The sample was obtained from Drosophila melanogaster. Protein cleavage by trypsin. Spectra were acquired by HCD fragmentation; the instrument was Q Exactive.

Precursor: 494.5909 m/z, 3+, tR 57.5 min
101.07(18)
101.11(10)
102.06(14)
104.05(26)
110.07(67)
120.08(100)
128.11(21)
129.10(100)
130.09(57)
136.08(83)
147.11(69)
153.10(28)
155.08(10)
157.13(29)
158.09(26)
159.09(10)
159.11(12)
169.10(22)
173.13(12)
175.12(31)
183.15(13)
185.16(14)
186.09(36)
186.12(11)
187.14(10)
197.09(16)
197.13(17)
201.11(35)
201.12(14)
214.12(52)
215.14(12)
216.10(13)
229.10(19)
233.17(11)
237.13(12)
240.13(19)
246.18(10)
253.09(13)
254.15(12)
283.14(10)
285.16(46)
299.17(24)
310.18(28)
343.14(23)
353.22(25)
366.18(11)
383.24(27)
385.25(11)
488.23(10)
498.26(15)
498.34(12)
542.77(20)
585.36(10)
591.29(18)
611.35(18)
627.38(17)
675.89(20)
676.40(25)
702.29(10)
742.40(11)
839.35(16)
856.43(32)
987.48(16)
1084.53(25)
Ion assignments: {"101.11": "imm K", "104.05": "imm M", "110.07": "imm H", "129.10": "y1-18", "130.09": "y1-17", "147.11": "y1", "186.12": "a2", "197.09": "b2-17", "214.12": "b2", "246.18": "y2", "285.16": "b3", "299.17": "internal NAI", "343.14": "internal PMN", "366.18": "internal LDH", "383.24": "y3", "498.26": "y4", "542.77": "y9^2", "611.35": "y5", "856.43": "y7", "987.48": "y8", "1084.53": "y9"}
Candidates:
- VNAIPMNMLDHVK (99%)
Mods: none | Calculated monoisotopic mass: 1480.7530 Da | Mass error: -1.5 ppm | Matched intensity: 43% | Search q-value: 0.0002 | Protein match: FACT complex subunit spt16 (dre4, Q8IRG6) | Order taken from the database: V1-N2, N7-M8